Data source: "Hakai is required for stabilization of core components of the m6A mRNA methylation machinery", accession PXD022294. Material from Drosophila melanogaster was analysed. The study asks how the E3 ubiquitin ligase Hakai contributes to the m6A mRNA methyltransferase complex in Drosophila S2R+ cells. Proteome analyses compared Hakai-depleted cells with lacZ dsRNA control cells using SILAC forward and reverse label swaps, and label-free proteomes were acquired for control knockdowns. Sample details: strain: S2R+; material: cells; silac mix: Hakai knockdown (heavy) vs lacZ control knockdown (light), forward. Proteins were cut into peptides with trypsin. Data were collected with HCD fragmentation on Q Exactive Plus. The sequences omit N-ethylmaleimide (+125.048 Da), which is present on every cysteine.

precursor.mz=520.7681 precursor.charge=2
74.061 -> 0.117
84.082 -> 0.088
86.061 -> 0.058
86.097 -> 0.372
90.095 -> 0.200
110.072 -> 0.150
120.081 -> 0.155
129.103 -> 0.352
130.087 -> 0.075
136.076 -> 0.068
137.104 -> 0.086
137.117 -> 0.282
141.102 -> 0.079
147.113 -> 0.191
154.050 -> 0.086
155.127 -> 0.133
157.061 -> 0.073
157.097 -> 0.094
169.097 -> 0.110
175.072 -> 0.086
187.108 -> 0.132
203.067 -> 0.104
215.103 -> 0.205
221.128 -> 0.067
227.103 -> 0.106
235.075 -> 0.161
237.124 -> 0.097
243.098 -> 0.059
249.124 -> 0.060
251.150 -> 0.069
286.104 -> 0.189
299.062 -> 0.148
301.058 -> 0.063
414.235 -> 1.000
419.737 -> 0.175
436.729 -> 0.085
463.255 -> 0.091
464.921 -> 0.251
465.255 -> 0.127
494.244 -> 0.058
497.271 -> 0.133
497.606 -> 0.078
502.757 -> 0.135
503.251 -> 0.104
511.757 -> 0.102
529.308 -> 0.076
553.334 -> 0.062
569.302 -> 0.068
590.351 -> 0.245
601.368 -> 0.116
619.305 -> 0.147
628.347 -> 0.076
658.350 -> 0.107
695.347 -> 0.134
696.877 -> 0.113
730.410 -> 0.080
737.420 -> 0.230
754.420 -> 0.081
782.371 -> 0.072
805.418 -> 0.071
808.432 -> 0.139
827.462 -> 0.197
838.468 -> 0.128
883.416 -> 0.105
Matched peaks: 74.061 imm. T; 84.082 imm. K-NH3; 86.097 imm. L/I; 120.081 imm. F; 129.103 y1-H2O; 130.087 y1-NH3; 147.113 y1; 175.072 a2; 203.067 b2; 286.104 b3-H2O; 419.737 y7^2; 463.255 y8^2; 511.757 prec-H2O^2; 590.351 y5; 737.420 y6; 838.468 y7
Putative IDs: {"N(deam)STFSDKLK": "99%"}
Formula: C45H73N11O17 | Intensity explained: 30% | Bonds covered: 5 of 8 | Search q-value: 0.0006 | Protein's organism: Drosophila melanogaster